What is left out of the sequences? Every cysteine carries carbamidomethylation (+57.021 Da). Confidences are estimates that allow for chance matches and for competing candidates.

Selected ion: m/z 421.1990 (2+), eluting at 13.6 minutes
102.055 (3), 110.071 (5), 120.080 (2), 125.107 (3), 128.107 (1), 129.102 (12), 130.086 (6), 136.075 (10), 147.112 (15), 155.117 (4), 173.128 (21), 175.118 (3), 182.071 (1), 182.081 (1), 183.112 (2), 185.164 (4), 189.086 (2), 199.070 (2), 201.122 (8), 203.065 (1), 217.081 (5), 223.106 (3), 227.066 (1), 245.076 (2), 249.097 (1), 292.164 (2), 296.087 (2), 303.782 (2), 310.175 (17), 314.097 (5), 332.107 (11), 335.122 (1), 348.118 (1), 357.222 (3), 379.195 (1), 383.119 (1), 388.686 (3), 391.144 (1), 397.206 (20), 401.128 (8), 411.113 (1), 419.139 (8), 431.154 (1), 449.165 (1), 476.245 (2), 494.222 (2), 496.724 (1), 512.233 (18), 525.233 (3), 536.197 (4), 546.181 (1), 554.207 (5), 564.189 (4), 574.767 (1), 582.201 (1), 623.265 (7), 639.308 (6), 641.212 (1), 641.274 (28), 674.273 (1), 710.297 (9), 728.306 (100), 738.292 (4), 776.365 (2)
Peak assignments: y1 at 147.112; y2 at 310.175; y3 at 397.206; y4 at 512.233; y5 at 641.274; y6 at 728.306; b2 at 201.122; y1-18 at 129.102; y1-17 at 130.086; y2-18 at 292.164; y3-18 at 379.195; y4-18 at 494.222; y5-18 at 623.265; y6-18 at 710.297; b2-18 at 183.112; a2 at 173.128; internal SE-28 at 189.086; internal SE-18 at 199.070; internal DS at 203.065; internal SE at 217.081; internal ED-18 at 227.066; internal ED at 245.076; internal SED-18 at 314.097; internal SED at 332.107; internal SEDS at 419.139; imm(E) at 102.055; imm(Y) at 136.075
Sequence: LSEDSYK, probability 99%
Modified residues: none; Molecular formula: C36H56N8O15; Theoretical neutral mass: 840.3865 Da; Error: -3.6 ppm; Explained intensity: 78%; Backbone bonds with an ion: 6 of 6; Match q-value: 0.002; Protein: 14-3-3-like protein (LOC116304787, A0A6P8IWK4); Position in protein: 212-218; Neutral mass: 840.383 Da

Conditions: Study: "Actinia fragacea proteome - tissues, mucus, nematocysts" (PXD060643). The sample is from Actinia fragacea. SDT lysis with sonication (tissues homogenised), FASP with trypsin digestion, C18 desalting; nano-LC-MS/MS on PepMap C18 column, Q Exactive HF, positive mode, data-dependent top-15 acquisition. Enzyme: trypsin. Spectra were recorded on Q Exactive HF using HCD fragmentation.